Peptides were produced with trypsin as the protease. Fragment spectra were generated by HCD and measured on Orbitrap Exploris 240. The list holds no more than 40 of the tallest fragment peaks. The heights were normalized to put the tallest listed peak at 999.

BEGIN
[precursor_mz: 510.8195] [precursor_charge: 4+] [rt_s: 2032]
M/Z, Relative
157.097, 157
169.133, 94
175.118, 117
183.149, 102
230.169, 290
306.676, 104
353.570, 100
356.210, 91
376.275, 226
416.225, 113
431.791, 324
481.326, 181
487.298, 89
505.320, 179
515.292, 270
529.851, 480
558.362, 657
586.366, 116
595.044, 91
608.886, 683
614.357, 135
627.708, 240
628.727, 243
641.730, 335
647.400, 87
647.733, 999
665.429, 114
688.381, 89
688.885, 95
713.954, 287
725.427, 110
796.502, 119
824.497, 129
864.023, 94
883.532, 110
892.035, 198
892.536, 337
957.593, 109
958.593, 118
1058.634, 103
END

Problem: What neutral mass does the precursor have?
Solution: 2039.249 Da, obtained as 4 × (m/z − 1.00728).

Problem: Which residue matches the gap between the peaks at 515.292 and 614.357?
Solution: Taking the difference yields 99.065, in agreement with valine (V), residue mass 99.068.

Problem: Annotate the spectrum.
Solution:
- 376.275: y1+ +K(tmt)
- 505.320: y2+ +E
- 431.791: y3++ +K(tmt)
- 481.326: y4++ +V
- 529.851: y5++ +P
- 353.570: y5+++
- 558.362: y6++ +G
- 608.886: y7++ +T
- 665.429: y8++ +L
- 713.954: y9++ +P
- 595.044: y12+++ +TRV
- 628.727: y13+++ +T
- 647.733: y14+++ +G
- 157.097: b2+ +VG
- 515.292: b5+ +TTR
- 614.357: b6+ +V
- 356.210: b7++ +P
- 824.497: b8+ +L
- 487.298: a5+
- 586.366: a6+
- 796.502: a8+
- 416.225: internal-GTTR
- 230.169: tag ion

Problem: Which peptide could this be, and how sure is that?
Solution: VGTTRVPLTGPVK(tmt)EK(tmt), probability 0.99

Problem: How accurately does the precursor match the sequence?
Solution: theoretical_mz=510.8200; error=-1.0 ppm.

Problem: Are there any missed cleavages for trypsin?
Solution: Total missed: 2 (after R5 and K13).

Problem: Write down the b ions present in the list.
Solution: b2, b5, b6, b7 and b8.

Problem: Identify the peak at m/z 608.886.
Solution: At m/z 608.886 the ion is y7++, which denotes the last 7 residues (TGPVKEK), charge 2+.